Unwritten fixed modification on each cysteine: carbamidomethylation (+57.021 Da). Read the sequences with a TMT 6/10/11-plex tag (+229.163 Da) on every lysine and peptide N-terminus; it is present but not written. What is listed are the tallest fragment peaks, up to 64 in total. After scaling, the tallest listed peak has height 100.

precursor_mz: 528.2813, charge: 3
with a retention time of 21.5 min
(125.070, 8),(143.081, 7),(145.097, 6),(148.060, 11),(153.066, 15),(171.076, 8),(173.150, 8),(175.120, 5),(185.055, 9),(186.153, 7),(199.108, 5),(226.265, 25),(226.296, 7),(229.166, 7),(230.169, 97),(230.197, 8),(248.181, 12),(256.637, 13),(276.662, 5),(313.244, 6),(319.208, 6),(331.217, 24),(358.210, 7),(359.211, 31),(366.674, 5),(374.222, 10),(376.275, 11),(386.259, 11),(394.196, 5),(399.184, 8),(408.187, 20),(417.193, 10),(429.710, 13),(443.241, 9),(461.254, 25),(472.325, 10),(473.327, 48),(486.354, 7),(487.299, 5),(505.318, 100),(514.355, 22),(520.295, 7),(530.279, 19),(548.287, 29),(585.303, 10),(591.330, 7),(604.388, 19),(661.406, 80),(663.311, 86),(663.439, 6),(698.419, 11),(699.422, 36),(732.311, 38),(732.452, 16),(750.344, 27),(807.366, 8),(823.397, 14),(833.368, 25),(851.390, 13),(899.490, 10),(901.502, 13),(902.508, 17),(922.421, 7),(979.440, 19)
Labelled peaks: y(1) 148.060, y(2) 505.318, y(3) 604.388, y(4) 661.406, y(5) 732.452, b(2) 374.222, b(3) 461.254, b(4) 548.287, b(5) 663.311, b(6) 750.344, b(7) 851.390, b(8) 922.421, b(9) 979.440, y(5)-NH3^2 358.210, y(7)-H2O 902.508, b(3)-H2O 443.241, b(4)-H2O 530.279, a(4) 520.295, a(7) 823.397, internal GVK 514.355, intact tag 230.169
Match: GSSSDSTAGVKE (99%)
Modifications: only the fixed ones
Molecular formula: C59[13C]8H113N15[15N]2O26
Precursor mass error: -2.0 ppm
Bonds covered: 10 of 11
Protein match: Actin-histidine N-methyltransferase (SETD3, Q86TU7)
Species: Homo sapiens
Precursor neutral mass: 1581.822 Da
Stretches of unproven order: G1-S2

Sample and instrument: Sample species: Homo sapiens. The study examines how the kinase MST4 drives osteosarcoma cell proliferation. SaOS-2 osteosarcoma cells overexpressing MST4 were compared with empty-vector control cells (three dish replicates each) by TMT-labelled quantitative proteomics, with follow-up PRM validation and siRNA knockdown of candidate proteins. Sample conditions: strain: SaOS-2; material: osteosarcoma cells; tmt mix: MST4 overexpression and empty vector control, three replicates each. The proteins underwent trypsin digestion. Fragmentation was carried out by HCD, with Orbitrap Fusion as the instrument.